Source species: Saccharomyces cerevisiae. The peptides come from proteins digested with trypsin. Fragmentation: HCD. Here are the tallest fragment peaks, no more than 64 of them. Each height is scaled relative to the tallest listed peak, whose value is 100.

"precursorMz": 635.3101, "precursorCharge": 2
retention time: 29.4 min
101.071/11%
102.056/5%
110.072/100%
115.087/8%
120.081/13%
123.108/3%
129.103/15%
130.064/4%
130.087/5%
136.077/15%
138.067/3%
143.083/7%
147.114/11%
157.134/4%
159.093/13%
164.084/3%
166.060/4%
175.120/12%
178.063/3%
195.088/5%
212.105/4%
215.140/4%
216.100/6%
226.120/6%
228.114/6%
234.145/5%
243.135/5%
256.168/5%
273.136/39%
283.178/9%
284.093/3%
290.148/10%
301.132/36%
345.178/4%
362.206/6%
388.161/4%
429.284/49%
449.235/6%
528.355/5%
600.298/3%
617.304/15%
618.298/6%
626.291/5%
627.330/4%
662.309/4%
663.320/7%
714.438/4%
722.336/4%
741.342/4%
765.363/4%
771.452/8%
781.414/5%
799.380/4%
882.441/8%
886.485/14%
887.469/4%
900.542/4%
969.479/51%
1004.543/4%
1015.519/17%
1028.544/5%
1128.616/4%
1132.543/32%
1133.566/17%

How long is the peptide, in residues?
It contains 10 residues.

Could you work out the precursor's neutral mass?
M = (m/z − 1.00728) × 2 = 1268.606 Da.

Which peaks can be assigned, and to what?
175.120 y1, 781.414 y6, 882.441 y7, 969.479 y8, 1132.543 y9, 301.132 b2, 388.161 b3, 617.304 y5-NH3, 273.136 a2, 626.291 prec-H2O++, 216.100 internal QS, 226.120 internal PQ, 101.071 Imm-Q, 110.072 Imm-H, 120.081 Imm-F, 136.077 Imm-Y

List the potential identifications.
HYSTFPQSFR, 0.99

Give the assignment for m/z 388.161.
The signal at m/z 388.161 is annotated b3: the first 3 residues (HYS), charge 1+.

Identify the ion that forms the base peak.
m/z 110.072 = Imm-H; the immonium ion of histidine.

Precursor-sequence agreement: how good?
The calculated m/z equals 635.3042; accordingly, the error equals +9.3 ppm.